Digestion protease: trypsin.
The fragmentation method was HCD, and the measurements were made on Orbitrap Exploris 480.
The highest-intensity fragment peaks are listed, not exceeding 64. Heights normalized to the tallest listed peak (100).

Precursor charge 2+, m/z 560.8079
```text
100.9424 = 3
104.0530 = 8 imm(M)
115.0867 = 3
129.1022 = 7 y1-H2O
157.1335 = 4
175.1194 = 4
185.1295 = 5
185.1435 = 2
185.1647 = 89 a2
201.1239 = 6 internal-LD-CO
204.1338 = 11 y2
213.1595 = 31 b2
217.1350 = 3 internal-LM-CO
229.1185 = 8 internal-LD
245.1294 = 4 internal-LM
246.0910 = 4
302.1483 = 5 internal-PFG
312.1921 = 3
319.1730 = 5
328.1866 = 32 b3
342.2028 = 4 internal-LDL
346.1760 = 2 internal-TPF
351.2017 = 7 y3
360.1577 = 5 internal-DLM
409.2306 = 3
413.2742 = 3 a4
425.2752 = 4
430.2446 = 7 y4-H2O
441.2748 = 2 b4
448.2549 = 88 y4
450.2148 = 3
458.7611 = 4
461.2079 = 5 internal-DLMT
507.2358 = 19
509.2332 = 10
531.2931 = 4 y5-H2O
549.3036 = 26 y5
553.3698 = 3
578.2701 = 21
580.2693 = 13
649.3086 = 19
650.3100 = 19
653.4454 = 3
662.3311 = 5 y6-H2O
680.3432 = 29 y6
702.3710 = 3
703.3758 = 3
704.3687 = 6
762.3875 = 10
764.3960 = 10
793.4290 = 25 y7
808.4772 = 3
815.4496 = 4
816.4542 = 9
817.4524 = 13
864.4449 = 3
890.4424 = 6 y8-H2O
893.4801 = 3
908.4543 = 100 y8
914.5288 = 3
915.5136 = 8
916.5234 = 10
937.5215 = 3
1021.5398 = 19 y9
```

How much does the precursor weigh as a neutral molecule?
A neutral mass of 1119.601 Da follows from (m/z − 1.00728) × 2.

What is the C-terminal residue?
Lysine (K).

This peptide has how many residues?
Residue count: 10.

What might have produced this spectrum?
VLDLMTPFGK, 99%

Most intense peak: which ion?
That's y8 at m/z 908.4543, in other words the last 8 residues (DLMTPFGK), charge 1+.

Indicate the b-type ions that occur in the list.
b2, b3 and b4.